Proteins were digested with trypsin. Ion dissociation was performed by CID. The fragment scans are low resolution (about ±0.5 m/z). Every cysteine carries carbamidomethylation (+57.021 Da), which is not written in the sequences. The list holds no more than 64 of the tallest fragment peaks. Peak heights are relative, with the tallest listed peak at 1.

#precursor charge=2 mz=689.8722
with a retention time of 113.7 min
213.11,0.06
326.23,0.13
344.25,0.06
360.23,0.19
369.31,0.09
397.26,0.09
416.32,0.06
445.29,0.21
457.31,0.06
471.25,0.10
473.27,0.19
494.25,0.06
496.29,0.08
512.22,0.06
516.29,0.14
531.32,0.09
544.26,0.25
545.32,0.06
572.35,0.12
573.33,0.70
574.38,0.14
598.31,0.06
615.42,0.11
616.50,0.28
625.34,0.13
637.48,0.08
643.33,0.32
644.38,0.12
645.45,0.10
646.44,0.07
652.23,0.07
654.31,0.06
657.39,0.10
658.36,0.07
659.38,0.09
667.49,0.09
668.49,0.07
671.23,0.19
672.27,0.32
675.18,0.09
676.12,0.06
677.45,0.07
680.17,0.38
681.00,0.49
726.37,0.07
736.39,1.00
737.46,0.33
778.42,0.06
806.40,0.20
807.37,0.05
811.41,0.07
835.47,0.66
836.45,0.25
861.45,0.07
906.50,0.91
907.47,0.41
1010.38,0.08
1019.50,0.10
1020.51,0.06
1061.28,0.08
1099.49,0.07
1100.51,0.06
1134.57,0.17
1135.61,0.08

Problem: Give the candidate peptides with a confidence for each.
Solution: {"FPDIAVYPSLTR": 0.99}

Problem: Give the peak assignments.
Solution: 573.33 [y5], 736.39 [y6 +Y], 835.47 [y7 +V], 906.50 [y8 +A], 1019.50 [y9 +I], 1134.57 [y10 +D], 616.50 [y11(2+) +P], 360.23 [b3 +FPD], 473.27 [b4 +I], 544.26 [b5 +A], 643.33 [b6 +V], 806.40 [b7 +Y], 625.34 [b6-H2O], 445.29 [a4], 516.29 [a5], 778.42 [a7], 681.00 [p-H2O(2+)], 545.32 [b5 13C], 574.38 [y5 13C], 644.38 [b6 13C], 737.46 [y6 13C], 807.37 [b7 13C], 836.45 [y7 13C], 907.47 [y8 13C], 1020.51 [y9 13C], 1135.61 [y10 13C]